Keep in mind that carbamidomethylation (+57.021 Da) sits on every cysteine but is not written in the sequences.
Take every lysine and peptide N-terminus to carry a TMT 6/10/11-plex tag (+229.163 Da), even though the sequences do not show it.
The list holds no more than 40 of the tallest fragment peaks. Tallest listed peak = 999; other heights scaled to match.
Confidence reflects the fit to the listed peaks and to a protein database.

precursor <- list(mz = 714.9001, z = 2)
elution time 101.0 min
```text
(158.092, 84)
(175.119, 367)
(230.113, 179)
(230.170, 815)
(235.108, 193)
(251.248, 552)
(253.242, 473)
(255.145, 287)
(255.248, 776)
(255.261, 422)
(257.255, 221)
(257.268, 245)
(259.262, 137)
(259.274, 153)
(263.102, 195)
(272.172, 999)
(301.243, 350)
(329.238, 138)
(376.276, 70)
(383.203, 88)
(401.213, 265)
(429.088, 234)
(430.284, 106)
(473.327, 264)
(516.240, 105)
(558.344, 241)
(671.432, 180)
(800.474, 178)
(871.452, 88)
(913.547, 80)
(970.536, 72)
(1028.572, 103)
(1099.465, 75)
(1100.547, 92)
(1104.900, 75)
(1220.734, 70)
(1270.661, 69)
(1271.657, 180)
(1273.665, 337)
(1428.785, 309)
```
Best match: VTQIELDEPR - very high, 99%
Mods: only the fixed ones
Formula: C59[13C]4H106N15[15N]O21
Matched intensity: 49%
Cleavages seen: 9 of 9
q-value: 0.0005
Stretches of unproven order: none
Ions assigned: 158.092: y1-NH3, 175.119: y1, 230.170: intact tag, 255.145: y2-NH3, 272.172: y2, 301.243: a1, 329.238: b1, 383.203: y3-H2O, 401.213: y3, 430.284: b2, 516.240: y4, 558.344: b3, 671.432: b4, 800.474: b5, 871.452: y7, 913.547: b6, 1028.572: b7, 1100.547: y9, 1428.785: parent

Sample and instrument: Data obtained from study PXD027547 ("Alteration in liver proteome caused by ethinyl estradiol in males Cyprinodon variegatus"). The sample comes from Cyprinodon variegatus. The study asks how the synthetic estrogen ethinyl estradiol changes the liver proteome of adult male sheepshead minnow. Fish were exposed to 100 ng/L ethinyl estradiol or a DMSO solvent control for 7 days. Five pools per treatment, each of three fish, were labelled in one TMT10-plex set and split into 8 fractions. Recorded for this sample: run type: fraction series; material: liver; sex: male; TMT mix: 5 ethinyl estradiol 100 ng/L pools and 5 solvent control (DMSO) pools; time: 7 days exposure. Protease used: trypsin. MS used: LTQ Orbitrap Elite.